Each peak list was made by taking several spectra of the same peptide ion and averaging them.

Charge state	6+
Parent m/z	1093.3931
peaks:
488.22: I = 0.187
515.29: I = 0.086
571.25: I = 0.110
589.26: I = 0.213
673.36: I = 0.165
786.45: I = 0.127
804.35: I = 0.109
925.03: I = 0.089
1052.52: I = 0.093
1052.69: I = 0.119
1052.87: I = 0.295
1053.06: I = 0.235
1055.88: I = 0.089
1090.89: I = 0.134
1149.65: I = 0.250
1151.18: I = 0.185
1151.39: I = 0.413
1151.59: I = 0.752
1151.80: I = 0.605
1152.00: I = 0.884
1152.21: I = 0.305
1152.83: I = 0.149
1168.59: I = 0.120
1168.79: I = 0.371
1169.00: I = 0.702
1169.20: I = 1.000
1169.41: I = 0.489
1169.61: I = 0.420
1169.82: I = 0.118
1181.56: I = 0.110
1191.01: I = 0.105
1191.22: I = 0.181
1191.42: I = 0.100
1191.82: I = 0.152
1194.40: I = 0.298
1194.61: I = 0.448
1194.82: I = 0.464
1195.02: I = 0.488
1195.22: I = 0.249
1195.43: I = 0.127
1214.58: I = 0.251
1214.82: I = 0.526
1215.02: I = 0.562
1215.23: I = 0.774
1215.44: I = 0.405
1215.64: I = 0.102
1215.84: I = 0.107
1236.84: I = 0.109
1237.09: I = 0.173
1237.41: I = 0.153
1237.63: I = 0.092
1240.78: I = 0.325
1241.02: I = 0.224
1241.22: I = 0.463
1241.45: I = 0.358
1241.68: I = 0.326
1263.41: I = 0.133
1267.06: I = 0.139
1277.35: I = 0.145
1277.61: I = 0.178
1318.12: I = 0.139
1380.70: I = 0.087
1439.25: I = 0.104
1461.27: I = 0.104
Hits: {"DIQMTQSPSTLSASVGDRVTITC[Carbamidomethyl]SASSRVGYMHWYQQKPGKAPKLLIYDTSKLASGVPSR": "60%"}
Interpreted peaks:
ion	m/z
b4	488.22
y5	515.29
b5-H2O	571.25
b5	589.26
y7	673.36
y8	786.45
b7	804.35
y22^2	1149.65
y13	1380.70

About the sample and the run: The fragmentation method was HCD.